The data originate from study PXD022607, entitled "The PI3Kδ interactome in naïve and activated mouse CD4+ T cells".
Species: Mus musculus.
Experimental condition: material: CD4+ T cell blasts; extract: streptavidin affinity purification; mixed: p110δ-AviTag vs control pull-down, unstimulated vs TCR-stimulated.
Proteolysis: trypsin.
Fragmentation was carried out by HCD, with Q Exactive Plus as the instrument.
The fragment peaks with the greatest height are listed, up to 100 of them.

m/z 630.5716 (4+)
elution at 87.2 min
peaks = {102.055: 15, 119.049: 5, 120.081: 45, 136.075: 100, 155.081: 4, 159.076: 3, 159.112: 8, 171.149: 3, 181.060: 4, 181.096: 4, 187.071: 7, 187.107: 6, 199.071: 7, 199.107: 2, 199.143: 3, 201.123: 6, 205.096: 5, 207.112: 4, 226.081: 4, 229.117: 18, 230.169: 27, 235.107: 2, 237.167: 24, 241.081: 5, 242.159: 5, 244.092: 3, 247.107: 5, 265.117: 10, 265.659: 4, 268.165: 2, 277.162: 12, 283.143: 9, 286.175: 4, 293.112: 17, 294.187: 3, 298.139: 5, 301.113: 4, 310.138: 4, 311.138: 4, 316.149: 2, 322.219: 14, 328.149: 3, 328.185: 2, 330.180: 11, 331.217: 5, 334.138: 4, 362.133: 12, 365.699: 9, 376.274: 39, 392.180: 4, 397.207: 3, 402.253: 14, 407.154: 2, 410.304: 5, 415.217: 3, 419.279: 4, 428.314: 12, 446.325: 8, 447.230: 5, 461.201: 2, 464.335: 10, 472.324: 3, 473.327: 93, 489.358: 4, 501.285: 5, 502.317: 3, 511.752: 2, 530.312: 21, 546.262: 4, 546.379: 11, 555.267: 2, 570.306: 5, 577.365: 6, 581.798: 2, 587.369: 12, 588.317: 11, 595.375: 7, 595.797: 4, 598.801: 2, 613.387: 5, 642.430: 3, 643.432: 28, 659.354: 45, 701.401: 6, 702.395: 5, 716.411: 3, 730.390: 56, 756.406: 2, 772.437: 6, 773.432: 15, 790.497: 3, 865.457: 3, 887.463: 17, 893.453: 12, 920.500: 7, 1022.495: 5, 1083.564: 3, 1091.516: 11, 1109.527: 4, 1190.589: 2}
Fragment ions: 376.274 [y(1)+]; 473.327 [y(2)+]; 237.167 [y(2)++]; 587.369 [y(3)+]; 294.187 [y(3)++]; 716.411 [y(4)+]; 773.432 [y(5)+]; 920.500 [y(6)+]; 1083.564 [y(7)+]; 331.217 [b(1)+]; 402.253 [b(2)+]; 530.312 [b(3)+]; 659.354 [b(4)+]; 730.390 [b(5)+]; 893.453 [b(6)+]; 1022.495 [b(7)+]; 1109.527 [b(8)+]; 756.406 [y(5)-NH3+]; 1091.516 [b(8)-H2O+]; 1190.589 [b(9)-H2O+]; 502.317 [a(3)+]; 702.395 [a(5)+]; 865.457 [a(6)+]; 159.076 [int. GE-CO]; 159.112 [int. SV-CO]; 171.149 [int. VV-CO]; 187.071 [int. GE]; 187.107 [int. SV]; 199.143 [int. VV]; 201.123 [int. VE-CO]; 205.096 [int. FG]; 207.112 [int. AY-CO]; 226.081 [int. EN-H2O]; 229.117 [int. VE]; 235.107 [int. AY]; 244.092 [int. EN]; 265.117 [int. YE-CO]; 268.165 [int. SVV-H2O]; 283.143 [int. YF-CO]; 286.175 [int. SVV]; 293.112 [int. YE]; 298.139 [int. ESV-H2O]; 301.113 [int. GEN]; 311.138 [int. YF]; 316.149 [int. ESV]; 328.185 [int. VVE]; 334.138 [int. FGE]; 392.180 [int. VEY]; 415.217 [int. ESVV]; 102.055 [imm(E)]; 120.081 [imm(F)]; 136.075 [imm(Y)]; 230.169 [tag ion]
Proposed peptide: (+229.16)-TAQEAYESVVEYFGENPK(+229.16) 0.99
Elemental formula: C108[13C]8H173N23[15N]2O37; Monoisotopic mass: 2518.2633 Da; Bond coverage: 15 of 17; Source protein: Formin-like protein 1 (Fmnl1, Q9JL26); Residues: 957-974; Protein's organism: Mus musculus; Neutral mass: 2518.257 Da